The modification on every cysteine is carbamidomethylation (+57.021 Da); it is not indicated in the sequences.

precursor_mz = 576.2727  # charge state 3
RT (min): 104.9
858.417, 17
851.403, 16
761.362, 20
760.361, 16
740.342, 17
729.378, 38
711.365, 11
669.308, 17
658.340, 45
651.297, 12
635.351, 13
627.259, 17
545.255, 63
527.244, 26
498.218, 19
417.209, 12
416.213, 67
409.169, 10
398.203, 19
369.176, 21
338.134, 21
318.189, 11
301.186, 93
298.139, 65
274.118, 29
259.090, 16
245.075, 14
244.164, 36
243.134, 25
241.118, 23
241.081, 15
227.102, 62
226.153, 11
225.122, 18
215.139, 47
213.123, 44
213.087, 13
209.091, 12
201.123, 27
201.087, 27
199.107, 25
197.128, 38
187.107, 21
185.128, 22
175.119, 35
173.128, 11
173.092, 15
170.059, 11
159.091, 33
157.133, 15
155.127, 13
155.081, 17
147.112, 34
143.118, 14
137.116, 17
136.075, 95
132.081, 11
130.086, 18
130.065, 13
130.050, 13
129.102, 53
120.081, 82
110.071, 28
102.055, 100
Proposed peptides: {"ELEPEAAEEALEN(+0.98)GPK": "99%"}
Mods: deamidation on N13
Precursor error: +1.0 ppm
Matched intensity: 49%
Neutral mass: 1725.796 Da
Peak annotations:
y1: 147.112
y2: 244.164
y3: 301.186
y4: 416.213
y5: 545.255
y6: 658.340
y7: 729.378
y8: 858.417
b2: 243.134
b6: 669.308
b7: 740.342
y1-H2O: 129.102
y1-NH3: 130.086
y2-H2O: 226.153
y4-H2O: 398.203
y5-H2O: 527.244
y7-H2O: 711.365
b2-H2O: 225.122
b6-H2O: 651.297
a1: 102.055
a2: 215.139
int(PEA): 298.139
int(PEAA): 369.176
int(PEAAE): 498.218
int(PEAAEE): 627.259

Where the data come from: The sample was sourced from Homo sapiens. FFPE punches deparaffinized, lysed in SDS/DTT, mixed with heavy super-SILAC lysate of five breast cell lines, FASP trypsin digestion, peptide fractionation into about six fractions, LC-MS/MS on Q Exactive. The sample: material: breast tumour tissue (FFPE) spiked with super-SILAC mix. The sample was digested using trypsin. Method used for fragmentation: HCD.